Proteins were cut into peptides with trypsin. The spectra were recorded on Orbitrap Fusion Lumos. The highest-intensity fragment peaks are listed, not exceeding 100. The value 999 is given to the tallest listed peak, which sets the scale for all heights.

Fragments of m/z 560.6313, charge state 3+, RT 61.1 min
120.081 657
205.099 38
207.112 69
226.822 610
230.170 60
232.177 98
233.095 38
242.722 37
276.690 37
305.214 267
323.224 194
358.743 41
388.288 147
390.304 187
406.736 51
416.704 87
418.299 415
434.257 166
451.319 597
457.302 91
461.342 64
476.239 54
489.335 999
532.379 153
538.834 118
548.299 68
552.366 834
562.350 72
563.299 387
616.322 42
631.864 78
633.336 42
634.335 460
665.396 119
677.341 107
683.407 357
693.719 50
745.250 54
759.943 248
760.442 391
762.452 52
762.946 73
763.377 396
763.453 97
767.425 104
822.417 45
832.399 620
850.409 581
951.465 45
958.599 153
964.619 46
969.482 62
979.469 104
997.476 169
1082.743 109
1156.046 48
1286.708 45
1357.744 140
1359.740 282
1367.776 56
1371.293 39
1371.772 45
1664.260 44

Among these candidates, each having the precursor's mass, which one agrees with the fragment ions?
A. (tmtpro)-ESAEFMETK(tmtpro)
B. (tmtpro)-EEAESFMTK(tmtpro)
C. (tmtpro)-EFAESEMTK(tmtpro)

Result: B, (tmtpro)-EEAESFMTK(tmtpro).

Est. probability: 99%
Explained peaks:
552.366: y2
120.081: imm. F
832.399: b5-18
451.319: y1
850.409: b5
634.335: b3
763.377: b4
563.299: b2
683.407: y3
305.214: whole tag
997.476: b6
434.257: b1
665.396: y3-18
979.469: b6-18
969.482: a6
406.736: y4-18^2
822.417: a5
616.322: b3-18
233.095: MT internal
205.099: MT-28 internal
276.690: y2^2